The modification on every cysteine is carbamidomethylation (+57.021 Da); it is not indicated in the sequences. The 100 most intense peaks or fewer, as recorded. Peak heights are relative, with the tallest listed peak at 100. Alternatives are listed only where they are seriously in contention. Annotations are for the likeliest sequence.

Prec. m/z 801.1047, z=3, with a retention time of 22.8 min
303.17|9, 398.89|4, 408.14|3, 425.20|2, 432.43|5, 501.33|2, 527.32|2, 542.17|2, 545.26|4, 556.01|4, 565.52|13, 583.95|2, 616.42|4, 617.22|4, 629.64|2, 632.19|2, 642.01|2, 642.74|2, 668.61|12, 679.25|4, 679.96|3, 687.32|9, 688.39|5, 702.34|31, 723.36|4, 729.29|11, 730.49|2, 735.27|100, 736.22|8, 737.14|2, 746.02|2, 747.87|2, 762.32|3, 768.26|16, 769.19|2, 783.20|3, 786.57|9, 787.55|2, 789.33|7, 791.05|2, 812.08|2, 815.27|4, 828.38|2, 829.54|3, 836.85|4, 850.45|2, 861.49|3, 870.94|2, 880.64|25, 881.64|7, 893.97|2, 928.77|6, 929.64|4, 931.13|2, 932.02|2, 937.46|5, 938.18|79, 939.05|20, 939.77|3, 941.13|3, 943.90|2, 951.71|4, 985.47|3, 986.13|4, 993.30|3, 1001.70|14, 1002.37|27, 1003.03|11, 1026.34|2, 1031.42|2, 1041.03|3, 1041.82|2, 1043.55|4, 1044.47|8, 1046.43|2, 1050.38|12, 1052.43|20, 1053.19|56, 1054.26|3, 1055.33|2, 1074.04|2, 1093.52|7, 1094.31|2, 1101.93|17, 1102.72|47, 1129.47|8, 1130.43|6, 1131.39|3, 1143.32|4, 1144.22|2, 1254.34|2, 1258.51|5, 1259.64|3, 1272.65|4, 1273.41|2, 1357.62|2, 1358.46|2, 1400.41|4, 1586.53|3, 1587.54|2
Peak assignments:
303.17: y2
545.26: y4
687.32: y6
408.14: y7++
1129.47: y11
565.52: y11++
1258.51: y12
1357.62: y13
679.25: y13++
786.57: y15++
836.85: y16++
880.64: y17++
938.18: y18++
1002.37: y19++
668.61: y19+++
1052.43: y20++
702.34: y20+++
1101.93: y21++
735.27: y21+++
768.26: y22+++
527.32: b5
1044.47: b10
1272.65: b12
985.47: b20++
1050.38: b21++
1041.03: b21-H2O++
729.29: b7 or b15++
688.39: y6 isotope
1130.43: y11 isotope
1259.64: y12 isotope
1358.46: y13 isotope
Matches:
  VVVTKDSTTIVEGAGEKAAIEQR [very high]
Mass error: +2.6 ppm
Matched intensity: 57%
Bond coverage: 16 of 22
Taxon: Trichococcus patagoniensis
Measured neutral mass: 2400.292 Da
Residues whose order the peaks leave open: T9-I10, G13-E16, Q22-R23

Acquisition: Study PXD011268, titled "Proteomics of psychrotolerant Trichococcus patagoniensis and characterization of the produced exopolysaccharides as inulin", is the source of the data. Origin (species): Trichococcus patagoniensis. Recorded for this sample: strain: DSM 18806T; material: cells; treatment: growth at 30 °C; extract: French press lysate, in-gel tryptic digest; fraction: gel slice b. The peptides come from proteins digested with trypsin. Instrument: LTQ Orbitrap (fragmentation by CID). Fragment tolerance: 0.5 m/z.